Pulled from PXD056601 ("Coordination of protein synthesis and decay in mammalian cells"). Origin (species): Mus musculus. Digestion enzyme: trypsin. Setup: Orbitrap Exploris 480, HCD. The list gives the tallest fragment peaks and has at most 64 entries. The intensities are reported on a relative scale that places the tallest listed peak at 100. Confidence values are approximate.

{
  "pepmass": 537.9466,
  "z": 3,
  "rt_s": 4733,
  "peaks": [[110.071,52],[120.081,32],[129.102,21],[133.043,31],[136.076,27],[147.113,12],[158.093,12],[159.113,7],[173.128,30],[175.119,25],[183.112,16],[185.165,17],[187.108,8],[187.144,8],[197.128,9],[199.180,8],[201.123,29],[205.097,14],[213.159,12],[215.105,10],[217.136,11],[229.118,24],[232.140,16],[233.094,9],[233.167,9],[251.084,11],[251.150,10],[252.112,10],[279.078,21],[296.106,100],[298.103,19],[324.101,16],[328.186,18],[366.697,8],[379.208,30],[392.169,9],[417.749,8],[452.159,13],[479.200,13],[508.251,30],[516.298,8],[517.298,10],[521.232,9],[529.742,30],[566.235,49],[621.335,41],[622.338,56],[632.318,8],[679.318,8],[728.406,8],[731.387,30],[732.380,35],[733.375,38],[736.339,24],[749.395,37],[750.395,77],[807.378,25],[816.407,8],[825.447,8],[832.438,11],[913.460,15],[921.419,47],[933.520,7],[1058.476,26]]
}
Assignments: y1+ = 175.12, y2+ = 232.14, y3+ = 392.17, y4+ = 479.20, y5+ = 566.24, y6+ = 679.32, y7+ = 736.34, y8+ = 807.38, y9+ = 921.42, y10+ = 1058.48, y10++ = 529.74, b2+ = 229.12, b3+ = 328.19, b9+ = 933.52, y1-NH3+ = 158.09, y10-NH3++ = 521.23, a2+ = 201.12, imm(H) = 110.07, imm(C(cam)) = 133.04
Rank 1: LDVLIHNAGISSC[Carbamidomethyl]GR
Probability: 99%
Molecular formula: C67H114N22O22S
Theoretical neutral mass: 1610.8199 Da
Mass error: -1.2 ppm
Explained intensity: 33%
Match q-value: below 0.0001
Protein match: Dehydrogenase/reductase SDR family member 13 (Dhrs13, Q5SS80)
Protein's organism: Mus musculus
Residues whose order the peaks leave open: L1-D2
Likely interfering peptide: C[Carbamidomethyl]YQLEFGR/2 at m/z 536.75, with b2+ = 324.10, y3+ = 379.21, b3+ = 452.16, y4+ = 508.25, y5+ = 621.34, y6+ = 749.40